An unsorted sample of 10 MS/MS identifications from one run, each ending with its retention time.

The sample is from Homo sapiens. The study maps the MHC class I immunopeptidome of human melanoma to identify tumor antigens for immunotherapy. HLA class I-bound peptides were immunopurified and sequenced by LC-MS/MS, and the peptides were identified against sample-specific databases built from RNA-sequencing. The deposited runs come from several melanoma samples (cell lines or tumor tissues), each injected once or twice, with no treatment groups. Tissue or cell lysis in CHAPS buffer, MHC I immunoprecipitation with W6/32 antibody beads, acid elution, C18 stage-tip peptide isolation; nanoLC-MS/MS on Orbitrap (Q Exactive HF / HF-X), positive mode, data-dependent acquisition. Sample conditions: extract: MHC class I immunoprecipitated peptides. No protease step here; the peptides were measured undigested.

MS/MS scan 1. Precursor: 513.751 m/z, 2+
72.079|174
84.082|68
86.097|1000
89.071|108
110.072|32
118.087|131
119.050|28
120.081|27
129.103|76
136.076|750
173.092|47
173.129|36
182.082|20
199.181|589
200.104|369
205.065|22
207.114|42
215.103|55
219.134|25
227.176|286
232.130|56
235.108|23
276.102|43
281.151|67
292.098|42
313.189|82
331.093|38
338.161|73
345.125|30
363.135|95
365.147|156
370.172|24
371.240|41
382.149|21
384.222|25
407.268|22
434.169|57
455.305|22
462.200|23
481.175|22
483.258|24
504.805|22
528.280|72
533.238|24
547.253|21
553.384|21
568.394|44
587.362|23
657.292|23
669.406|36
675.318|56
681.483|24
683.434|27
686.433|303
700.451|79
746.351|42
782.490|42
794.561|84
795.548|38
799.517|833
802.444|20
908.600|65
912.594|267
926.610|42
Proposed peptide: AQIASGM[+15.9949]AYV
Reliability: near certain
Interpreted peaks: 86.097 (imm. L/I), 118.087 (y1), 136.076 (imm. Y), 200.104 (b2), 276.102 (internal GM[+15.9949]A), 281.151 (y2), 292.098 (internal SGM[+15.9949]), 313.189 (b3), 363.135 (internal ASGM[+15.9949]), 384.222 (b4), 528.280 (b6), 675.318 (b7), 746.351 (b8)
Looks chimeric with: ILIGRIKNV, charge 2, m/z 513.35; its peaks: 227.176 (b2), 232.130 (y2), 553.384 (b5), 686.433 (y6), 794.561 (b7), 799.517 (y7)
Retention time: 56.4 min

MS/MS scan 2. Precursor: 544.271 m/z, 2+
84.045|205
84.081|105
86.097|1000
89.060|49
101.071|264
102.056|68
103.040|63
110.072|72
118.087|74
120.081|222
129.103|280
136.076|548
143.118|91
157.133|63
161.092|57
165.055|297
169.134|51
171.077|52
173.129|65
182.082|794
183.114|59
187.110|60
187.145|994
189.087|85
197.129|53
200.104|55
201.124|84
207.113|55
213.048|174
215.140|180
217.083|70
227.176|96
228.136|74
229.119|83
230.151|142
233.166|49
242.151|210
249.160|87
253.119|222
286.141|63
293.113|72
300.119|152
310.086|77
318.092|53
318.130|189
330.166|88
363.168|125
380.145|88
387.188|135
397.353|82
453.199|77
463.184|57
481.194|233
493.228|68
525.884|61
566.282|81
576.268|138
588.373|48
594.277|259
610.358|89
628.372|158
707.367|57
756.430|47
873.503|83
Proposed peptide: TSEYIIQAY
Reliability: near certain
Interpreted peaks: 84.045 (imm. E-H2O), 86.097 (imm. L/I), 101.071 (imm. Q), 102.056 (imm. E), 136.076 (imm. Y), 161.092 (a2), 171.077 (b2-H2O), 182.082 (y1), 189.087 (b2), 253.119 (y2), 300.119 (b3-H2O), 318.130 (b3), 363.168 (y3-H2O), 380.145 (internal SEY), 453.199 (a4), 463.184 (b4-H2O), 481.194 (b4), 493.228 (internal SEYI), 566.282 (a5), 576.268 (b5-H2O), 594.277 (b5), 707.367 (b6)
Retention time: 74.5 min

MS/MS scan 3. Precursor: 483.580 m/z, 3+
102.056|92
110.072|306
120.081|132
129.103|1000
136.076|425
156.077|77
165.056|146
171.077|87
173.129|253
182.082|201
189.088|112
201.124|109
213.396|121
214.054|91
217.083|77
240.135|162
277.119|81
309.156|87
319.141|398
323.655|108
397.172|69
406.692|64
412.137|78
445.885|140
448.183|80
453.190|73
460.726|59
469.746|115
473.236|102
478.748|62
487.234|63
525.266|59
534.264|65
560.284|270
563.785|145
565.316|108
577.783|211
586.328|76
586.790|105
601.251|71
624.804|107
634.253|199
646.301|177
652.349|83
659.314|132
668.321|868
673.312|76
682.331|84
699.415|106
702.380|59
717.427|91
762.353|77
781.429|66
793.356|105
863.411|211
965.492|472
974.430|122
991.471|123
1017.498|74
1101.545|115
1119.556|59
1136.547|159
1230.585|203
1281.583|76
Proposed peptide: LSEKQTKWEHY
Reliability: near certain
Interpreted peaks: 102.056 (imm. E), 110.072 (imm. H), 136.076 (imm. Y), 173.129 (a2), 182.082 (y1), 189.088 (internal SE-CO), 201.124 (b2), 217.083 (internal SE), 319.141 (y2), 445.885 (y10+++), 448.183 (y3), 453.190 (internal WEH), 473.236 (internal SEKQ), 487.234 (y7-H2O++), 560.284 (y8++), 586.328 (b5), 624.804 (y9++), 634.253 (y4), 659.314 (y10-H2O++), 668.321 (y10++), 762.353 (y5), 863.411 (y6), 974.430 (y7-NH3), 991.471 (y7), 1101.545 (y8-H2O), 1119.556 (y8), 1230.585 (y9-H2O)
Retention time: 36.6 min

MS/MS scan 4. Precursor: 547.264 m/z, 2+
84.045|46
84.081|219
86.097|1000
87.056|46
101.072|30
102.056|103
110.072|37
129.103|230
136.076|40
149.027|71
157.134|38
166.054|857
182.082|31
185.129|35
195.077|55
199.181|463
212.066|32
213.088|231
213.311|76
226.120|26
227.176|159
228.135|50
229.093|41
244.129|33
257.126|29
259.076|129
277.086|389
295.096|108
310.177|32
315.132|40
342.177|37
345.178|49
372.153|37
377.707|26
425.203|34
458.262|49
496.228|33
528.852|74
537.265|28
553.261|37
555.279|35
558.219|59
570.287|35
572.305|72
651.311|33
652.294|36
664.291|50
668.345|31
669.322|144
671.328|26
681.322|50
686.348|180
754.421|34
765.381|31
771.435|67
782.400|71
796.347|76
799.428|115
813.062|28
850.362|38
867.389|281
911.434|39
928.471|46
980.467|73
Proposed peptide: KTDLNNLEM[+15.9949]
Reliability: near certain
Interpreted peaks: 84.045 (imm. E-H2O), 84.081 (imm. K-NH3), 86.097 (imm. L/I), 87.056 (imm. N), 102.056 (imm. E), 166.054 (y1), 228.135 (internal LN), 229.093 (internal NN), 277.086 (y2-H2O), 295.096 (y2), 342.177 (internal LNN), 345.178 (b3), 458.262 (b4), 555.279 (b5-NH3), 572.305 (b5), 669.322 (b6-NH3), 686.348 (b6), 771.435 (a7), 782.400 (b7-NH3), 799.428 (b7), 928.471 (b8)
Retention time: 41.8 min

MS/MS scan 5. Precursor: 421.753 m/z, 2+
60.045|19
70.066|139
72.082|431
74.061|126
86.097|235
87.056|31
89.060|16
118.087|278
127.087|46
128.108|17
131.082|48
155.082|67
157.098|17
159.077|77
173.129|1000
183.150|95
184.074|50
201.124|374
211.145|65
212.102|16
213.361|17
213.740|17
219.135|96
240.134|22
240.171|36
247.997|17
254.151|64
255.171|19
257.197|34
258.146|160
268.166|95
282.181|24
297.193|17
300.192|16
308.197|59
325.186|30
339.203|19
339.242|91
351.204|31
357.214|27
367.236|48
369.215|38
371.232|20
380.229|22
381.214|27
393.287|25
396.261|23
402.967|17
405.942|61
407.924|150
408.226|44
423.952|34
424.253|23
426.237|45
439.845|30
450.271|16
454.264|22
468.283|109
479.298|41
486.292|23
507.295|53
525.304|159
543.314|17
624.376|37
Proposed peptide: SLVGPLGTV
Reliability: near certain
Interpreted peaks: 60.045 (a1), 70.066 (imm. P), 72.082 (imm. V), 74.061 (imm. T), 86.097 (imm. L/I), 118.087 (y1), 127.087 (internal GP-CO), 131.082 (internal GT-CO), 155.082 (internal GP), 157.098 (internal VG), 159.077 (internal GT), 173.129 (a2), 183.150 (internal PL-CO), 201.124 (b2), 211.145 (internal PL), 219.135 (y2), 254.151 (internal VGP), 258.146 (y3-H2O), 268.166 (internal GPL), 282.181 (b3-H2O), 300.192 (b3), 325.186 (internal GPLG), 339.203 (b4-H2O), 357.214 (b4), 367.236 (internal LVGP), 369.215 (internal PLGT), 371.232 (y4-H2O), 454.264 (b5), 468.283 (y5-H2O), 486.292 (y5), 525.304 (y6-H2O), 543.314 (y6), 624.376 (b7)
Retention time: 85.4 min

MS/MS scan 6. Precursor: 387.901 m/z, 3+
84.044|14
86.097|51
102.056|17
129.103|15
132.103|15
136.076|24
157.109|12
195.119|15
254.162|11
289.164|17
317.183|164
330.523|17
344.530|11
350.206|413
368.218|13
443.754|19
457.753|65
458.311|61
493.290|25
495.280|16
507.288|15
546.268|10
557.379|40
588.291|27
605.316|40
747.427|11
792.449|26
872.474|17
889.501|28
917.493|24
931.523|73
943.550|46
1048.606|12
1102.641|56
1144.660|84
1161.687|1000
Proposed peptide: RRYEVARVL
Reliability: near certain
Interpreted peaks: 84.044 (imm. E-H2O), 86.097 (imm. L/I), 102.056 (imm. E), 132.103 (y1), 136.076 (imm. Y), 157.109 (b2++), 457.753 (b7-NH3++), 458.311 (y4), 507.288 (b8-NH3++), 557.379 (y5), 588.291 (b4-NH3), 605.316 (b4), 931.523 (b7), 1161.687 (parent)
Retention time: 43.3 min

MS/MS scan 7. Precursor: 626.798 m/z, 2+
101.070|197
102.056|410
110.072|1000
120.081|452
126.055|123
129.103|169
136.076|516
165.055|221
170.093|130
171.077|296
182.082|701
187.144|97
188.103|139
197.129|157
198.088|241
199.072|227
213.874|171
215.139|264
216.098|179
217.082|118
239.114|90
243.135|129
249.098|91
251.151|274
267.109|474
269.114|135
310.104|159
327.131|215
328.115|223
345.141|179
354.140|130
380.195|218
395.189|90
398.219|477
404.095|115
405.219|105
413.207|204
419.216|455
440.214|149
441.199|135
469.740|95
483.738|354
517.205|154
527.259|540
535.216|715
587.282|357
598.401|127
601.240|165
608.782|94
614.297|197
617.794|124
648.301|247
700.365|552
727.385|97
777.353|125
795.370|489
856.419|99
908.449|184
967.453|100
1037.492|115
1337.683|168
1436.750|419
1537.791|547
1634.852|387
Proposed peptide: QSEIFLHESY
Reliability: near certain
Interpreted peaks: 101.070 (a1), 102.056 (imm. E), 110.072 (imm. H), 120.081 (imm. F), 136.076 (imm. Y), 182.082 (y1), 188.103 (a2), 198.088 (b2-H2O), 199.072 (b2-NH3), 215.139 (internal EI-CO), 216.098 (b2), 217.082 (internal SE), 239.114 (internal HE-CO), 243.135 (internal EI), 249.098 (internal HE-H2O), 251.151 (internal LH), 267.109 (internal HE), 269.114 (y2), 327.131 (b3-H2O), 328.115 (b3-NH3), 345.141 (b3), 354.140 (internal HES), 380.195 (internal LHE), 398.219 (internal FLH), 419.216 (b7-H2O++), 440.214 (b4-H2O), 441.199 (b4-NH3), 483.738 (b8-H2O++), 517.205 (y4-H2O), 527.259 (b9-H2O++), 535.216 (y4), 587.282 (b5-H2O), 617.794 (parent-H2O++), 648.301 (y5), 700.365 (b6-H2O), 777.353 (y6-H2O), 795.370 (y6), 908.449 (y7), 967.453 (b8-NH3), 1037.492 (y8)
Retention time: 65.0 min

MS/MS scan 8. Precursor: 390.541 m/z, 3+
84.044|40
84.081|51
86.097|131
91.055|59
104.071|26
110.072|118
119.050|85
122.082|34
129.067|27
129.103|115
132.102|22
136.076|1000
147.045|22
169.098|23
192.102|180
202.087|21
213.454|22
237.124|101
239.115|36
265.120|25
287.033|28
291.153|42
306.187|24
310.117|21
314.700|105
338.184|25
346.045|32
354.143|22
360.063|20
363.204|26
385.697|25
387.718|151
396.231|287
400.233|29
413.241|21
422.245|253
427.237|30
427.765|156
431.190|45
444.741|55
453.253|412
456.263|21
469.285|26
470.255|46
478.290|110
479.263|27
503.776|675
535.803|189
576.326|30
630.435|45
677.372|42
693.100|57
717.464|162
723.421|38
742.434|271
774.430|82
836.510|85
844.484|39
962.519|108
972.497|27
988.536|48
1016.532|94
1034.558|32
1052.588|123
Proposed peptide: YTNPTVRRY
Reliability: near certain
Interpreted peaks: 136.076 (imm. Y), 237.124 (a2), 265.120 (b2), 338.184 (y2), 387.718 (y6-NH3++), 396.231 (y6++), 444.741 (y7-NH3++), 453.253 (y7++), 503.776 (y8++), 576.326 (y4-NH3), 677.372 (y5-NH3), 774.430 (y6-NH3), 988.536 (b8)
Retention time: 34.8 min

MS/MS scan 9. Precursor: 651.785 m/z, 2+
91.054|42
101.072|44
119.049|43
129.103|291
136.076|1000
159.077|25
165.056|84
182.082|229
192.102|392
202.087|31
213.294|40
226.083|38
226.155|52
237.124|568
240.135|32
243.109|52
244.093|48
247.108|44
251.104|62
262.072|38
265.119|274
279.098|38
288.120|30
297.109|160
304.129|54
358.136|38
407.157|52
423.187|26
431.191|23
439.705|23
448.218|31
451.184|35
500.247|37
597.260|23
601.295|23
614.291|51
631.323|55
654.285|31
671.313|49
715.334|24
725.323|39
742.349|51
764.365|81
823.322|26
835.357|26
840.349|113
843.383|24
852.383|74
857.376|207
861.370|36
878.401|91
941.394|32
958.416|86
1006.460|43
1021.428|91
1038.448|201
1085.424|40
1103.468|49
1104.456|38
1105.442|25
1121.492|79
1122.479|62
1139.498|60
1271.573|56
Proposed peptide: YTGEKGQNQDY
Reliability: near certain
Interpreted peaks: 101.072 (imm. Q), 136.076 (imm. Y), 159.077 (internal TG), 182.082 (y1), 237.124 (a2), 243.109 (internal QN), 244.093 (internal QD), 247.108 (b2-H2O), 265.119 (b2), 279.098 (y2-H2O), 288.120 (internal TGE), 297.109 (y2), 304.129 (b3-H2O), 358.136 (internal NQD), 407.157 (y3-H2O), 423.187 (a4), 431.191 (b8-NH3++), 439.705 (b8++), 451.184 (b4), 764.365 (b7), 835.357 (y7-NH3), 852.383 (y7), 861.370 (b8-NH3), 878.401 (b8), 1006.460 (b9), 1021.428 (y9-NH3), 1038.448 (y9), 1103.468 (b10-H2O), 1104.456 (b10-NH3), 1121.492 (b10), 1122.479 (y10-NH3), 1139.498 (y10)
Retention time: 27.0 min

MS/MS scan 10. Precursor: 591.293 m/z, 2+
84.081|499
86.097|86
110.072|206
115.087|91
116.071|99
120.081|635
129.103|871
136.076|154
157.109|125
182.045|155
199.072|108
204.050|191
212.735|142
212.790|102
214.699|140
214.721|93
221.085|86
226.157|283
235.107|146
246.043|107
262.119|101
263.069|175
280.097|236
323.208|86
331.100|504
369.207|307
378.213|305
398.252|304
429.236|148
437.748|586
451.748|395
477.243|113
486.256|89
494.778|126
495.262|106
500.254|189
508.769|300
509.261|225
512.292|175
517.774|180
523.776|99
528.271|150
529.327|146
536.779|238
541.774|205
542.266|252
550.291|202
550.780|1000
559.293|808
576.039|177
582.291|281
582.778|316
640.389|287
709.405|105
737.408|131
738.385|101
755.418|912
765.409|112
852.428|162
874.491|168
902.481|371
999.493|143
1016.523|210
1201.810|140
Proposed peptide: RLQGGKDFNM[+15.9949]
Reliability: near certain
Interpreted peaks: 84.081 (imm. K-NH3), 86.097 (imm. L/I), 120.081 (imm. F), 263.069 (y2-NH3), 280.097 (y2), 369.207 (b7-H2O++), 378.213 (b7++), 398.252 (b3), 451.748 (b8++), 500.254 (b9-NH3++), 508.769 (b9++), 512.292 (b5), 559.293 (parent-CH4SO++), 582.291 (parent-H2O++), 582.778 (parent-NH3++), 640.389 (b6), 737.408 (b7-H2O), 738.385 (b7-NH3), 755.418 (b7), 874.491 (a8), 902.481 (b8), 999.493 (b9-NH3), 1016.523 (b9)
Retention time: 28.3 min